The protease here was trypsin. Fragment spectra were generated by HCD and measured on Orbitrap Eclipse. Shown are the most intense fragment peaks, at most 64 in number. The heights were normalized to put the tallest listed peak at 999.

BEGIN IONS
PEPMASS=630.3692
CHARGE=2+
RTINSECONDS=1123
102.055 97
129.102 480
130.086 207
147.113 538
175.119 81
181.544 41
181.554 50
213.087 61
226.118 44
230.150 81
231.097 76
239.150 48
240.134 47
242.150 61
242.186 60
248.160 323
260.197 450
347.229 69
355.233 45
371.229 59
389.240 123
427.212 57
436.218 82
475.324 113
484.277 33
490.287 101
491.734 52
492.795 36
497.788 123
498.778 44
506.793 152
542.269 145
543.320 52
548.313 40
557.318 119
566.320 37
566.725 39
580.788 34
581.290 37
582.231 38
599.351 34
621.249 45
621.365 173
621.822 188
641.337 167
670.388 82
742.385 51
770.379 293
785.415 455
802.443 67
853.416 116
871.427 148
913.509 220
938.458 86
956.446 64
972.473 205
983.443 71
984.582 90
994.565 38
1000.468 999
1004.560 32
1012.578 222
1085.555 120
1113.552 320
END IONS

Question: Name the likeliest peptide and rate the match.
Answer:
- VRTELADKVTK (confidence 99%)

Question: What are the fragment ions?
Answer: imm(E) = 102.055 | y1-18 = 129.102 | y1-17 = 130.086 | y1 = 147.113 | y2-18 = 230.150 | b2-17 = 239.150 | y2 = 248.160 | y3 = 347.229 | y4 = 475.324 | b9-18^2 = 497.788 | b9^2 = 506.793 | b10-18^2 = 548.313 | b10^2 = 557.318 | b5 = 599.351 | p-18^2 = 621.365 | b6 = 670.388 | b7 = 785.415 | b8 = 913.509 | a9 = 984.582 | b9-18 = 994.565 | y9 = 1004.560 | b9 = 1012.578

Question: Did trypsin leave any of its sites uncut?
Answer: Missed after R2 and K8; count 2.

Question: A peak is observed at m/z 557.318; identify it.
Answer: The ion b10^2 gives the peak at m/z 557.318; it corresponds to the first 10 residues (VRTELADKVT), charge 2+.

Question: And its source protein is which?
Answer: Myosin-9 (MYH9, P35579, Homo sapiens), residues 1267 to 1277.